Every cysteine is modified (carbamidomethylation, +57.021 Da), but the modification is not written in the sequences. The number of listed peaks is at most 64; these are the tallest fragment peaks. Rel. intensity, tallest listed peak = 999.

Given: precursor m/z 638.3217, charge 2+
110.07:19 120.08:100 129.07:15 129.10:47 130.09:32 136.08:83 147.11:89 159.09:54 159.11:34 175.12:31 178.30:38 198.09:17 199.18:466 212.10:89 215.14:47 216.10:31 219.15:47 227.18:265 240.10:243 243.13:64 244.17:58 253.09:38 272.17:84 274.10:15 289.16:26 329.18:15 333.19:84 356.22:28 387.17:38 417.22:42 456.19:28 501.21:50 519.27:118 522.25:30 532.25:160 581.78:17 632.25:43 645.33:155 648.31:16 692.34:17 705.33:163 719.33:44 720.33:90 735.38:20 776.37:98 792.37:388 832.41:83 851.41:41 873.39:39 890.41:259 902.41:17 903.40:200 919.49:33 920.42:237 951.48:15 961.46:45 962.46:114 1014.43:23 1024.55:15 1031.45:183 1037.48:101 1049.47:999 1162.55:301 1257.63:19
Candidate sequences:
* ILEQSGEWWK (prob. 99%)
Precursor mass error: -0.5 ppm | Matched intensity: 61% | Backbone bonds with an ion: 9 of 9 | Source protein: Tyrosine-protein kinase Lck (LCK, P06239) | Order not fixed by the main ion series: none
Peaks accounted for:
y1-18: 129.10
y1-17: 130.09
y1: 147.11
imm. W: 159.09
internal QS-18: 198.09
a2: 199.18
internal LE-28: 215.14
internal QS: 216.10
b2: 227.18
internal LE: 243.13
internal SGE: 274.10
y2: 333.19
b3: 356.22
y3: 519.27
y9^2+: 581.78
y4: 648.31
y5: 705.33
y6: 792.37
y7-18: 902.41
y7-17: 903.40
y7: 920.42
y8-18: 1031.45
y8: 1049.47
y9: 1162.55

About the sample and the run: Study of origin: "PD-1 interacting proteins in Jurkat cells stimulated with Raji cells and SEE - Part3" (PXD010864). The specimen is from Homo sapiens. Sample conditions: strain: Jurkat T cells with Raji B cells; material: cell lysate; extract: Strep-Tactin affinity purification of PD-1 complexes. Proteolytic enzyme: trypsin. The measurements were made on Orbitrap Fusion Lumos. Peaks come from MaxQuant's processed lists, in which most multiply charged fragments are given as 1+.